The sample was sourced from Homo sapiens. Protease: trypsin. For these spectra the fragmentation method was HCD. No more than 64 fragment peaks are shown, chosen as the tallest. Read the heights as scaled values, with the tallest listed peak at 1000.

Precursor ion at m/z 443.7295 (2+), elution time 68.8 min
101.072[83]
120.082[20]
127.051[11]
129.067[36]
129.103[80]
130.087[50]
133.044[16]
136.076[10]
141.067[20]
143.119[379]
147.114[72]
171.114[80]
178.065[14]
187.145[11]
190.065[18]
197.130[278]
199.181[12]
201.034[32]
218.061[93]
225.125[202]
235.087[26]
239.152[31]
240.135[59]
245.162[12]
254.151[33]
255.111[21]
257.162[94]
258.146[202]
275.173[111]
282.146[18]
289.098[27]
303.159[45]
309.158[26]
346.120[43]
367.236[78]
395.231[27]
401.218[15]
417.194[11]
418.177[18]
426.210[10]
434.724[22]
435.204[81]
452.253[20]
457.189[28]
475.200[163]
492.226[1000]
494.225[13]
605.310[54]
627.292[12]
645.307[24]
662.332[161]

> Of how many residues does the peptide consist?
Its length is 8 residues.

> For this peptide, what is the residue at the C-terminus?
Lysine, i.e. K.

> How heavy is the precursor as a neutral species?
That works out to 885.444 Da: (m/z − 1.00728) × 2.

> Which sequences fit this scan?
  [-17.0265]-QLGLGC[+57.0215]QK - 99%

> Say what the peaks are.
y(1) = 147.114, y(2) = 275.173, y(3) = 435.204, y(4) = 492.226, y(5) = 605.310, y(5)^2+ = 303.159, y(6) = 662.332, b(2) = 225.125, b(3) = 282.146, b(4) = 395.231, b(5) = 452.253, y(1)-H2O = 129.103, y(1)-NH3 = 130.087, y(2)-H2O = 257.162, y(2)-NH3 = 258.146, y(3)-H2O = 417.194, y(3)-NH3 = 418.177, y(4)-NH3 = 475.200, y(6)-NH3 = 645.307, a(2) = 197.130, a(3) = 254.151, a(4) = 367.236, precursor-H2O^2+ = 434.724, internal LG-CO = 143.119, internal LG = 171.114, internal GC[+57.0215]-CO = 190.065, internal GC[+57.0215] = 218.061, internal C[+57.0215]Q = 289.098, internal GC[+57.0215]Q = 346.120, Imm-Q = 101.072, Imm-C(cam) = 133.044

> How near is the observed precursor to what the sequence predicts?
Expected m/z 443.7262; deviation +7.4 ppm.

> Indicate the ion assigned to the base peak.
That's y(4) at m/z 492.226, in other words the last 4 residues (GCQK), charge 1+.